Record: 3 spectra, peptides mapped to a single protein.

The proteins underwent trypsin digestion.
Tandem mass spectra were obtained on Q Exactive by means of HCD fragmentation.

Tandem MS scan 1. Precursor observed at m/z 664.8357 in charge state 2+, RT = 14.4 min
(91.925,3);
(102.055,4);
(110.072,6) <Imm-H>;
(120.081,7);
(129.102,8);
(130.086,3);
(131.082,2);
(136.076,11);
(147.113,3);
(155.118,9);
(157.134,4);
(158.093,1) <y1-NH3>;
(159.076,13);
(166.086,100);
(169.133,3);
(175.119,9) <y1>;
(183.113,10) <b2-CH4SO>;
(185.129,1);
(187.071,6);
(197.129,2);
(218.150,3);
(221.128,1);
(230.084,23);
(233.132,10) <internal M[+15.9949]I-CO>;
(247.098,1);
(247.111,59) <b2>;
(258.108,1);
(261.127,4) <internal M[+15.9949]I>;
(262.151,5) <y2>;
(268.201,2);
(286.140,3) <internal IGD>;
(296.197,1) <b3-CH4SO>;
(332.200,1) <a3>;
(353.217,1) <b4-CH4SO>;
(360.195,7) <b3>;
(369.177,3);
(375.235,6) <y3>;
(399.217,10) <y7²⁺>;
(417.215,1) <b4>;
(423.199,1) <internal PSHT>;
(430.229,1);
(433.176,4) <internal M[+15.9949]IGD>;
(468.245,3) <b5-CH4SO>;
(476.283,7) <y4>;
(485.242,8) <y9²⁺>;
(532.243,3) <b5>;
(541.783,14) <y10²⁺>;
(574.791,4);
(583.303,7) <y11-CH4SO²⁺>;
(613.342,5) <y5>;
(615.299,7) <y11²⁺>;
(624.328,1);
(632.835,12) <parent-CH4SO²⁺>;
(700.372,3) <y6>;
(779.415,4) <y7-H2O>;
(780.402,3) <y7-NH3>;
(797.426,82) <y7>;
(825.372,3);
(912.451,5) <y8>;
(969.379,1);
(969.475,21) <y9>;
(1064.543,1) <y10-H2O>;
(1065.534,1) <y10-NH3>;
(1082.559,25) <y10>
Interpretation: VM[+15.9949]IGDPSHTLSR (firm, 99%)

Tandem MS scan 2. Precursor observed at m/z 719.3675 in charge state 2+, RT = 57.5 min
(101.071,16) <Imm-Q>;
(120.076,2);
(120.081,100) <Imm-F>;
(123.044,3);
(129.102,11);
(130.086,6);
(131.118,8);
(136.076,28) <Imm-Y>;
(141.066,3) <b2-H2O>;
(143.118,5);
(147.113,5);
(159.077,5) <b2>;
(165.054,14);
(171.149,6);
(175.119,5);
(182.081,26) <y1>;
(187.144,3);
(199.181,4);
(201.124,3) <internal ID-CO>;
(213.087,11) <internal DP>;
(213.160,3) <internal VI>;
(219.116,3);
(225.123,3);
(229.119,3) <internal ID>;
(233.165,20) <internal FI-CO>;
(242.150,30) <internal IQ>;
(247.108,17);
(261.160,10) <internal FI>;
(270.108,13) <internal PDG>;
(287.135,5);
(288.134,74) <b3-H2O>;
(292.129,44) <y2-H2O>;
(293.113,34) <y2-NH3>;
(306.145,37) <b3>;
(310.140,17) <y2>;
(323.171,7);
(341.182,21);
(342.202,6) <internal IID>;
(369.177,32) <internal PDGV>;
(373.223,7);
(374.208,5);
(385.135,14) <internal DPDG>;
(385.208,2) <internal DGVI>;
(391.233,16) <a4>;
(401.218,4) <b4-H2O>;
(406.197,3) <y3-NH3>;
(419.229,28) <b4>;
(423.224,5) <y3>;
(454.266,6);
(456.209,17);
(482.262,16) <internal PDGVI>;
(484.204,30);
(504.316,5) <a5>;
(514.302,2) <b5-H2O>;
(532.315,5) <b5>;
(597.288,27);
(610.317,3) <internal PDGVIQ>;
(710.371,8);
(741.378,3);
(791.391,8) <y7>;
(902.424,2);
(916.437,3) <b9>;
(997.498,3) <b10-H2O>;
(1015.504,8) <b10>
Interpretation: GTFIIDPDGVIQY (firm, 99%)

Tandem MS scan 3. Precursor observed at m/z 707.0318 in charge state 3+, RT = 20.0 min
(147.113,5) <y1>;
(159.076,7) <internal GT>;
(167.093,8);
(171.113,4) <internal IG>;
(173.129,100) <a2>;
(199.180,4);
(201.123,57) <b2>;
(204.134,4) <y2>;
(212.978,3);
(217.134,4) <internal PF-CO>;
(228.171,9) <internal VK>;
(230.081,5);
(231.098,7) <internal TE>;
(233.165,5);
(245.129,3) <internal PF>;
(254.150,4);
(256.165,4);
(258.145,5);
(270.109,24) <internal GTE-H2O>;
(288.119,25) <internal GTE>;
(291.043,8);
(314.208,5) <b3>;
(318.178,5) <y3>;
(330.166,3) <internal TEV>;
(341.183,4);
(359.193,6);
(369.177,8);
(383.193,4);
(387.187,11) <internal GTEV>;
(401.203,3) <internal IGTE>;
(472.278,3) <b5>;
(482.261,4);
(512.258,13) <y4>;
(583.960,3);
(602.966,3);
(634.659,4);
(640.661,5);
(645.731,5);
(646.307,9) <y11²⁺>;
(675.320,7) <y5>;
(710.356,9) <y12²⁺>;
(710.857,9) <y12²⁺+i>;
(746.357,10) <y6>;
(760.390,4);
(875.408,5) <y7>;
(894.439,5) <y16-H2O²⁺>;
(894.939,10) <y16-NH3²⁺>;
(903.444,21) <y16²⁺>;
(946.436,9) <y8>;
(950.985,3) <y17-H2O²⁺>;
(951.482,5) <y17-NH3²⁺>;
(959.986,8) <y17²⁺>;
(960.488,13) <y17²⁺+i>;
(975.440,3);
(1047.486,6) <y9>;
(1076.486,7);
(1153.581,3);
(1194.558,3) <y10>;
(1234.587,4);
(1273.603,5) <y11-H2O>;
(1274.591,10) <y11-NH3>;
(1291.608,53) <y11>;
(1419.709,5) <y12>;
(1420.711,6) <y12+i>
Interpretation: SLIGTEVKPFTAEAYH[+57.0215]NGK (good, 90%)

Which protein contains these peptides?
Alkyl hydroperoxide reductase C (Cthe_1965, A3DGV4, Acetivibrio thermocellus).

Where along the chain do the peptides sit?
SLIGTEVKPFTAEAYHNGK (2-20), VMIGDPSHTLSR (95-106), GTFIIDPDGVIQY (121-133).

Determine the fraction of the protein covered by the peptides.
The sequence coverage is 44 of 187 residues, equal to 24%.